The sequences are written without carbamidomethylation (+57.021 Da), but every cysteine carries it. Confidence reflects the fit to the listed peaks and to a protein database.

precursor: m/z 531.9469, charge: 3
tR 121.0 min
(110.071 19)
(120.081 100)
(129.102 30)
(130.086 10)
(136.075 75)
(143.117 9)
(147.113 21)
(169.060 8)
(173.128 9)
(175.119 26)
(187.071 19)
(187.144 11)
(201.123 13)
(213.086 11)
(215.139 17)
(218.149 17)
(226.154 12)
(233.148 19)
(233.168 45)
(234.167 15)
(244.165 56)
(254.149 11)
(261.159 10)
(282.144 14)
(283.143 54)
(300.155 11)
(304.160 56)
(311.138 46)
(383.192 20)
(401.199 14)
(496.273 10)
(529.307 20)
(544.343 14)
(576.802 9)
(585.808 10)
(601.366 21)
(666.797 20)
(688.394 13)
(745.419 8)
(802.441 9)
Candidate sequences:
1. YFIPPSSGGSGGGIVAK (secure, 99%)
Modifications: none; Molecular formula: C73H112N18O22; Calculated mass: 1592.8199 Da; Precursor mass error: -0.6 ppm; Explained intensity: 58%; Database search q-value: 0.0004; Neutral mass: 1592.819 Da; Order not fixed by the main ion series: Y1-F2, P4-S7, G13-V15
Fragment ions:
m/z 147.113: y1
m/z 218.149: y2
m/z 244.165: y5++
m/z 544.343: y6
m/z 601.366: y7
m/z 688.394: y8
m/z 745.419: y9
m/z 802.441: y10
m/z 585.808: y14++
m/z 311.138: b2
m/z 129.102: y1-H2O
m/z 130.086: y1-NH3
m/z 201.123: y2-NH3
m/z 576.802: y14-H2O++
m/z 283.143: a2
m/z 261.159: int(FI)
m/z 282.144: int(PPS)
m/z 120.081: Imm-F
m/z 136.075: Imm-Y

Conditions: The sample under study is from Phormidium sp. OSCR. The sample: material: cell pellet; treatment: 13C-bicarbonate (2% 13C); setting: stirred photobioreactor, 16:8 h light:dark. Digestion enzyme: trypsin. MS instrument: Q Exactive | fragmentation: HCD.